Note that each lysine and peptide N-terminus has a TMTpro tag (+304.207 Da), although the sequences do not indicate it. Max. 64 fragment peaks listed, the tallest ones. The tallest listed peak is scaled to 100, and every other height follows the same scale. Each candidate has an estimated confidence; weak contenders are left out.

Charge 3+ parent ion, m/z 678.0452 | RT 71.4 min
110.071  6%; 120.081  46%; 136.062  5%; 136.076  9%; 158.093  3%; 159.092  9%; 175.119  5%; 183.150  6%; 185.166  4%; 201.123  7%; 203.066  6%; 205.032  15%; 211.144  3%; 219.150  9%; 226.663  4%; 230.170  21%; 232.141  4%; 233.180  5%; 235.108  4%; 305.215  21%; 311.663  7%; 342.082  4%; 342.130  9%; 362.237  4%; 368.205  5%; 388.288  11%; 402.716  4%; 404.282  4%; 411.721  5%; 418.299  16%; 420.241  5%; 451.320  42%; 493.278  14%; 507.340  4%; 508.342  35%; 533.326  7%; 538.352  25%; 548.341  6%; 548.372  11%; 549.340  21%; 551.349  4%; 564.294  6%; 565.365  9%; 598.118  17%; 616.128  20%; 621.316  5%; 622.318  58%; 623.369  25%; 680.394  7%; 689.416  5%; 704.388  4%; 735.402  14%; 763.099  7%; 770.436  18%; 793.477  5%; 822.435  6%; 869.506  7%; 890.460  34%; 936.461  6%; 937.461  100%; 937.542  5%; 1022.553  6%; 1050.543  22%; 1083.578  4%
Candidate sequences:
1) GMELSDLIVFN[Deamidated]GK	99%
Formula: C79[13C]14H152N16[15N]4O27S
Mass error: -3.4 ppm
Intensity explained: 53%
Taxon: Homo sapiens
Measured neutral mass: 2031.114 Da
Stretches of unproven order: none
Explained peaks: immonium F = 120.081, internal LS = 201.123, internal SD = 203.066, intact tag = 305.215, b(1)+ = 362.237, y(1)+ = 451.320, b(2)+ = 493.278, y(2)+ = 508.342, y(7)++ = 548.341, b(3)+ = 622.318, y(3)+ = 623.369, b(4)+ = 735.402, y(4)+ = 770.436, b(5)+ = 822.435, y(5)+ = 869.506, b(6)+ = 937.461, a(7)+ = 1022.553, b(7)+ = 1050.543

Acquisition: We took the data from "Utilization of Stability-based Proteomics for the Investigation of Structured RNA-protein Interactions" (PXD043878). The sample is from Homo sapiens. The sample: strain: LNCaP; material: nuclear lysate. Protease: trypsin. MS2 spectra: HCD, acquired on Orbitrap Exploris 480.